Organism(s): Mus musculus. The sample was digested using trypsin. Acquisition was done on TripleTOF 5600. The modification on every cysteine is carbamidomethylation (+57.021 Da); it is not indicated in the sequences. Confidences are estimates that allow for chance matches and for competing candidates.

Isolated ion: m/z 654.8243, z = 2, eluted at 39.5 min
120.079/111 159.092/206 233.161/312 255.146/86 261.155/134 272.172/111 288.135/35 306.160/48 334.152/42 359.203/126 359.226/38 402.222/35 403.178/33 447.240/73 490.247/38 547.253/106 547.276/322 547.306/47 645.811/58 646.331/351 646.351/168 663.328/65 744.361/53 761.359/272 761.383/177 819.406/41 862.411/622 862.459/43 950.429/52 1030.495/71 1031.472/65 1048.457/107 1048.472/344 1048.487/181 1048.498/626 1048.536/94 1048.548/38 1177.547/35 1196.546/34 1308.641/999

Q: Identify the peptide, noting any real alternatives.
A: LFWTDVGMSPR
Confidence: 99%

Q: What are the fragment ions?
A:
120.079 → F immonium
159.092 → W immonium
233.161 → a2
255.146 → y2-NH3
261.155 → b2
272.172 → y2
288.135 → internal WT
306.160 → internal FW-CO
334.152 → internal FW
359.203 → y3
447.240 → b3
490.247 → y4
547.276 → y5
645.811 → prec-H2O(2+)
646.331 → y6
744.361 → b6-H2O
761.359 → y7
819.406 → b7
862.411 → y8
950.429 → b8
1030.495 → y9-H2O
1031.472 → y9-NH3
1048.487 → y9
1177.547 → y10-H2O
1308.641 → prec

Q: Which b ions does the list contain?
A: b2, b3, b7 and b8.